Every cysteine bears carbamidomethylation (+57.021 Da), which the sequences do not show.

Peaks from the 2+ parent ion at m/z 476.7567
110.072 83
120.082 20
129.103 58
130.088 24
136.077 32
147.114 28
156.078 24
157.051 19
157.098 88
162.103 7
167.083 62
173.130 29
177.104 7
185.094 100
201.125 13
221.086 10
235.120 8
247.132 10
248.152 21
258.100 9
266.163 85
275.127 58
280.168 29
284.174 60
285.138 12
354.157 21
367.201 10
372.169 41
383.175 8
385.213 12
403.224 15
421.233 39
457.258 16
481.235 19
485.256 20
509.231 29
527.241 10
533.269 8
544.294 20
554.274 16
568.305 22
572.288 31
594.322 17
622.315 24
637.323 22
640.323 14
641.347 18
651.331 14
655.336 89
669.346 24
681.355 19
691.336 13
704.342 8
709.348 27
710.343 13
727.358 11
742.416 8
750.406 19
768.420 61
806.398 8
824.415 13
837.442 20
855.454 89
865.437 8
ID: PSISFHHK 99%
Chemical formula: C44H65N13O11 | Calculated mass: 951.4926 Da | Error: +6.5 ppm | Matched intensity: 75% | Bond coverage: 7 of 7 | Protein match: Serine-rich coiled-coil domain-containing protein 1 (CCSER1, Q9C0I3) | Protein's organism: Homo sapiens | Precursor neutral mass: 951.499 Da
Fragment annotation:
mz,ion
147.11,y1+
284.17,y2+
421.23,y3+
568.31,y4+
655.34,y5+
768.42,y6+
855.45,y7+
185.09,b2+
385.21,b4+
669.35,b6+
806.40,b7+
129.10,y1-H2O+
130.09,y1-NH3+
266.16,y2-H2O+
403.22,y3-H2O+
637.32,y5-H2O+
750.41,y6-H2O+
837.44,y7-H2O+
167.08,b2-H2O+
280.17,b3-H2O+
367.20,b4-H2O+
651.33,b6-H2O+
157.10,a2+
641.35,a6+
173.13,SI-CO internal
201.13,SI internal
247.13,HH-CO internal
275.13,HH internal
285.14,FH internal
354.16,SFH-H2O internal
372.17,SFH internal
485.26,ISFH internal
509.23,SFHH internal
110.07,imm. H
120.08,imm. F

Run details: Species of origin: Homo sapiens. Spectra were acquired by HCD fragmentation.